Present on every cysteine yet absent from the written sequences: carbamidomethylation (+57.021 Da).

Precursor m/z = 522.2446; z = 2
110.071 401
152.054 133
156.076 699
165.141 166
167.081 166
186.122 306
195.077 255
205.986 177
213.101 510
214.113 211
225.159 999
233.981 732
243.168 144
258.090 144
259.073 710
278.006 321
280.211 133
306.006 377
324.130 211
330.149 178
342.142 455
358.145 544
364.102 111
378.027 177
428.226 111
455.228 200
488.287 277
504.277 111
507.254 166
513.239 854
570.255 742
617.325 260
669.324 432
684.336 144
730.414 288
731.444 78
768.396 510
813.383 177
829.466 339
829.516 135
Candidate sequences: {"QM(+15.99)VVDIEGH": 0.99}
Modified residues: oxidation on M2 | Mass error: -0.7 ppm | Explained intensity: 51% | Cleavages seen: 7 of 8 | Order not shown by the fragments: Q1-M2
Annotation:
* 110.071 = imm(H)
* 156.076 = y1
* 213.101 = y2
* 258.090 = b2-18
* 259.073 = b2-17
* 324.130 = y3-18
* 342.142 = y3
* 358.145 = b3-17
* 455.228 = y4
* 513.239 = p-18(2+)
* 570.255 = y5
* 669.324 = y6
* 684.336 = b6-18
* 768.396 = y7
* 813.383 = b7-18

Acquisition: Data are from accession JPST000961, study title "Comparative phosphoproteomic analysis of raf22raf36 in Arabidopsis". Source organism: Arabidopsis thaliana. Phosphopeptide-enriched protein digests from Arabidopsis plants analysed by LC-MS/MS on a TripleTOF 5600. Proteins were proteolysed with trypsin. Measured on TripleTOF 5600.